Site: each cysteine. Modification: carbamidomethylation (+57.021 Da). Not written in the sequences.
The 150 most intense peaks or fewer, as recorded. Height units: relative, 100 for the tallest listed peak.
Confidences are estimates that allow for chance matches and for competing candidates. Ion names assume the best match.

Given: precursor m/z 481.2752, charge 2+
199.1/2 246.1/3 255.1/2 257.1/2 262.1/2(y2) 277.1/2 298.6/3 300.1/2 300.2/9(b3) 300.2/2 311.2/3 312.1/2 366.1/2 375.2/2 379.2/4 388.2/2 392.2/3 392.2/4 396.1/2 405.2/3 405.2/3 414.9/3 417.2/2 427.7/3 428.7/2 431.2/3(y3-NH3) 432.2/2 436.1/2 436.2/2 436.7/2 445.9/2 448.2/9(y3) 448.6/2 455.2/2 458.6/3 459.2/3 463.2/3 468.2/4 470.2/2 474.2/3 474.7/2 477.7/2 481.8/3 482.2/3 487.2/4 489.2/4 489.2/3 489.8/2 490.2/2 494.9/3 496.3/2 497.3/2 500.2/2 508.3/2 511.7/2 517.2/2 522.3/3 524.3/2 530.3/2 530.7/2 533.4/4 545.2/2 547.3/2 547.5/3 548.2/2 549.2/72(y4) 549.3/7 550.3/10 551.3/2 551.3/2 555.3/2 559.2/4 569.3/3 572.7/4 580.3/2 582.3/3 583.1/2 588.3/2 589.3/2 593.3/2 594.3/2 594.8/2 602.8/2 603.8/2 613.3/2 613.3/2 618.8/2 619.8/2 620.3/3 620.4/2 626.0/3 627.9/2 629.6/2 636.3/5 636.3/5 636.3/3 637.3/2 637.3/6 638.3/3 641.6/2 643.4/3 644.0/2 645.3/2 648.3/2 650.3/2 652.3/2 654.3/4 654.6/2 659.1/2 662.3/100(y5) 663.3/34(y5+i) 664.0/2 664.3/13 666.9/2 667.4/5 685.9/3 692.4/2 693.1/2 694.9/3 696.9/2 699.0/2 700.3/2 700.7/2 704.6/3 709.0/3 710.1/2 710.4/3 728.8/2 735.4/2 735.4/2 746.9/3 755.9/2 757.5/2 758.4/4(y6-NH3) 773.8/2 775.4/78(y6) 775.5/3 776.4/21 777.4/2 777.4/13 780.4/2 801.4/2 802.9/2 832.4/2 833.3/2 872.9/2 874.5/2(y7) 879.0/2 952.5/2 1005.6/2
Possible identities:
1. SVILTWSR 95%
Formula: C44H72N12O12 | Calculated mass: 960.5393 Da | Precursor mass error: -3.6 ppm | Source protein: Small ribosomal subunit protein uS19c (rps19, P19170) | Order not fixed by the main ion series: S7-R8

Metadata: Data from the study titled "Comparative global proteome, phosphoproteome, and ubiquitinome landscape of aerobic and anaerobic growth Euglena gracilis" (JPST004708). The sample under study is from Euglena gracilis. For digestion, trypsin was used. Expect fragment mass errors of up to 0.5 m/z.